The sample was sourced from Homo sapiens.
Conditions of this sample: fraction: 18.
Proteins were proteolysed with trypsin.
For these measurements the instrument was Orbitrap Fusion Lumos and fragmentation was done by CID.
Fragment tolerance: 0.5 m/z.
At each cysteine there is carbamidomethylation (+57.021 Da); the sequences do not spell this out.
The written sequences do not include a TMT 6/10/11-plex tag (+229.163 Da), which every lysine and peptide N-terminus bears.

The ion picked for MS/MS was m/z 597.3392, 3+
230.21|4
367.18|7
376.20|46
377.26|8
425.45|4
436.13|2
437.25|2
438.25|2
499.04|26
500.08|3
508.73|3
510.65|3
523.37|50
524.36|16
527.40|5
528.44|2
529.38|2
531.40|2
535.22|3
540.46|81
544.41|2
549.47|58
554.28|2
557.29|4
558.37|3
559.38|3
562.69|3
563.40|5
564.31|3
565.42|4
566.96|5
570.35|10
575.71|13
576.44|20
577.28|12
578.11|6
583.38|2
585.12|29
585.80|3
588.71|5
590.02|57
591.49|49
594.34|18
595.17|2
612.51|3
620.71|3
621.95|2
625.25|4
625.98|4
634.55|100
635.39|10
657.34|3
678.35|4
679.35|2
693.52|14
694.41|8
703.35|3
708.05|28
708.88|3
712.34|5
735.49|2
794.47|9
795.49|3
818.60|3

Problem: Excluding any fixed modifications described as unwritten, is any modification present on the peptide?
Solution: Yes, list oxidation on M8.

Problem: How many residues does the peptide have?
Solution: It has 13 residues.

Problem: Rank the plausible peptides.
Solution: HPLTGGGM(ox)TVAFK, 99%

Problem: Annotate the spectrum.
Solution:
ion	m/z
b11++	634.55
b9-H2O++	540.46
b9++	549.47
b10-H2O++	590.02
y2	523.37
p-H2O+++	591.49
y1	376.20
b12++	708.05
b8++	499.04
y3	594.34
y2 iso1	524.36
y4	693.52
y5	794.47
y4 iso1	694.41
y1 iso1	377.26
b1	367.18
y12++	712.34
b4	678.35
y5 iso1	795.49
y3 iso1	595.17
b5	735.49

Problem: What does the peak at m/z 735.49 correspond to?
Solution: m/z 735.49 is labelled b5, which refers to the first 5 residues (HPLTG), charge 1+.